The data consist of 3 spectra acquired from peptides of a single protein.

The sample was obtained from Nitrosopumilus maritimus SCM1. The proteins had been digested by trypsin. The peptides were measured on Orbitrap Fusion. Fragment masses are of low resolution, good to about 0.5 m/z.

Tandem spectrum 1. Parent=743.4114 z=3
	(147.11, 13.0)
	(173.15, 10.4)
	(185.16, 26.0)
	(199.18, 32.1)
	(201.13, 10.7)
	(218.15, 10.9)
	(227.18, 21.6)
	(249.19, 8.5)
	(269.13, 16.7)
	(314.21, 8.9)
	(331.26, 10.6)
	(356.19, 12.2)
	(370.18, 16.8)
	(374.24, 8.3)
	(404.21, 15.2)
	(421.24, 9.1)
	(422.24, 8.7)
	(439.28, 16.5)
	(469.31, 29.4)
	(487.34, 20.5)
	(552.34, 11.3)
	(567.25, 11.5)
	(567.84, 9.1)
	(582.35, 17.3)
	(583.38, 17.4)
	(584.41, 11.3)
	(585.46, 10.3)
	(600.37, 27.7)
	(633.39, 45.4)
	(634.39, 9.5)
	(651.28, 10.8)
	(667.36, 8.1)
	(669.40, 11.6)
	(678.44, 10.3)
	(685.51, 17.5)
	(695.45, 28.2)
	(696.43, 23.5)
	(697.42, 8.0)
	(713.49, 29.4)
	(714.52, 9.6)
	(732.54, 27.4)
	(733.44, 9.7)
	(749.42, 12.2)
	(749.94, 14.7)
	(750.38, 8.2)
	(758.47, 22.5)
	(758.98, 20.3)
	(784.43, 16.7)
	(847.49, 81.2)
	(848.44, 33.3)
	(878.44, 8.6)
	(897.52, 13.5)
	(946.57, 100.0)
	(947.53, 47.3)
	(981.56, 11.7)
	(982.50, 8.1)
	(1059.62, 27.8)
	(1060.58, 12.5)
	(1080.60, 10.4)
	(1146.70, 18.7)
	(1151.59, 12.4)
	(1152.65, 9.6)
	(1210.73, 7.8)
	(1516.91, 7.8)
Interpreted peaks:
ion	m/z
y1	147.11
a2	199.18
y2-NH3	201.13
y2	218.15
b2	227.18
b3	314.21
y3	331.26
b6-H2O	582.35
b6-NH3	583.38
b6	600.37
y6	633.39
y6 isotope	634.39
b7-H2O	695.45
b7	713.49
b7 isotope	714.52
y7	732.54
y7 isotope	733.44
y15 2+	758.47
y8	847.49
y8 isotope	848.44
y9	946.57
y9 isotope	947.53
b10	981.56
b10 isotope	982.50
y10	1059.62
y10 isotope	1060.58
y11	1146.70
Rank 1: IISANTIPGNTSIVDVSNTIAK, 0.99

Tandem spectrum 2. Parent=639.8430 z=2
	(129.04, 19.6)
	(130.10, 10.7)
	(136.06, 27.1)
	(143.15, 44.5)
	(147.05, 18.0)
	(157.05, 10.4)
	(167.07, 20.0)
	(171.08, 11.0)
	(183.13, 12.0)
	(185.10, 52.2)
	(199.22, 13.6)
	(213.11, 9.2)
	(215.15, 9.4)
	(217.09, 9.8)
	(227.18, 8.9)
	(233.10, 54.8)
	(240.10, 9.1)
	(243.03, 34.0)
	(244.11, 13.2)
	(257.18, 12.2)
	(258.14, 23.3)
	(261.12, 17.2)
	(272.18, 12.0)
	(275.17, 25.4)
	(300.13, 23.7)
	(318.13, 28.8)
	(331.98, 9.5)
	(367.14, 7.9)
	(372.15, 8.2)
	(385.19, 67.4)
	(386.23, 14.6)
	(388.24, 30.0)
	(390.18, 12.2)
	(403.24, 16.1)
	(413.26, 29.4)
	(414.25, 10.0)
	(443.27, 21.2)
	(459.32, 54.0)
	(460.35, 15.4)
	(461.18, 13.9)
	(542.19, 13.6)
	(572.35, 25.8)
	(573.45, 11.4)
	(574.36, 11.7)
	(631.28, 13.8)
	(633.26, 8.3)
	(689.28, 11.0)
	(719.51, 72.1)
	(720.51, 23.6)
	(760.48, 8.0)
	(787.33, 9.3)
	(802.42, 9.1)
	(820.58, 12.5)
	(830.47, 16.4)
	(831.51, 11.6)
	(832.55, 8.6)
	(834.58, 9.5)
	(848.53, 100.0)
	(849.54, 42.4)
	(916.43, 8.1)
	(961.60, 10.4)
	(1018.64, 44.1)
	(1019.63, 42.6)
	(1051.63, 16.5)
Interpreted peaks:
ion	m/z
y1	147.05
a2	233.10
b2-H2O	243.03
y2-H2O	257.18
y2-NH3	258.14
b2	261.12
y2	275.17
b3-H2O	300.13
b3	318.13
y3	388.24
a4	403.24
b4-H2O	413.26
b4-H2O isotope	414.25
y4	459.32
y4 isotope	460.35
b5-H2O	542.19
y5	572.35
y5 isotope	573.45
b6-H2O	689.28
y6	719.51
y6 isotope	720.51
b7-H2O	802.42
y7-H2O	830.47
y7	848.53
y7 isotope	849.54
y8	961.60
y9	1018.64
Rank 1: EMGIEFIALQK, 0.99

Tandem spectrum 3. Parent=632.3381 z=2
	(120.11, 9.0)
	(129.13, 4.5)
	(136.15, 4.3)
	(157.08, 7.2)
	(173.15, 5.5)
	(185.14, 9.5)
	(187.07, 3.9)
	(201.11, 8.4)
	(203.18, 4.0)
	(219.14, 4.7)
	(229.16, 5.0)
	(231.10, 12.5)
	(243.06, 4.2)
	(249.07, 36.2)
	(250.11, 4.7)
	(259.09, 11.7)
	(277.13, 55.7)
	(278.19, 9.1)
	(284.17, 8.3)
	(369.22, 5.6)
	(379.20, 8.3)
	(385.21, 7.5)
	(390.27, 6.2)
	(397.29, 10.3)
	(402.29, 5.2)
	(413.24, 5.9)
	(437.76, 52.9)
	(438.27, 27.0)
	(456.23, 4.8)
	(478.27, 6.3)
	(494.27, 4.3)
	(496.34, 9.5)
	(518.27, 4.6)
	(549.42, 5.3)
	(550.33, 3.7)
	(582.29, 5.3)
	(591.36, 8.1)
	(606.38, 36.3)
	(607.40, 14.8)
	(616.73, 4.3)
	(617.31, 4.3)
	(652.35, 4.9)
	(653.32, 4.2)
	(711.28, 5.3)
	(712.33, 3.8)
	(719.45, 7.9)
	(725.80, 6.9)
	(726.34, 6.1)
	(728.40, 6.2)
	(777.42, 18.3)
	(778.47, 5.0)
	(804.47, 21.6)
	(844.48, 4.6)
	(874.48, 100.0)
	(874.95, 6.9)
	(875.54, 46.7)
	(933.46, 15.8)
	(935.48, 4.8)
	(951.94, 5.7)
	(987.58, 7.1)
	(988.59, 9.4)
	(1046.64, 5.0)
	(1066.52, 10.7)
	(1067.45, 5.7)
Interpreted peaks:
ion	m/z
immonium F	120.11
y1-H2O	129.13
a2	249.07
b2-H2O	259.09
b2	277.13
y2	278.19
y3	379.20
b3	390.27
y8 2+	437.76
y4	478.27
y9 2+	494.27
y5	591.36
y7	777.42
y7 isotope	778.47
y8	874.48
y9	987.58
Rank 1: EFLPGEIVTMK, 0.99

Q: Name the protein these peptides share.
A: Ribose-phosphate pyrophosphokinase (Nmar_1774, A9A3X0).

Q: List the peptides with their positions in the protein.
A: EFLPGEIVTMK (100-110), EMGIEFIALQK (182-192), IISANTIPGNTSIVDVSNTIAK (268-289).

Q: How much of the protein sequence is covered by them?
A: 15%, that is 44 of 292 residues.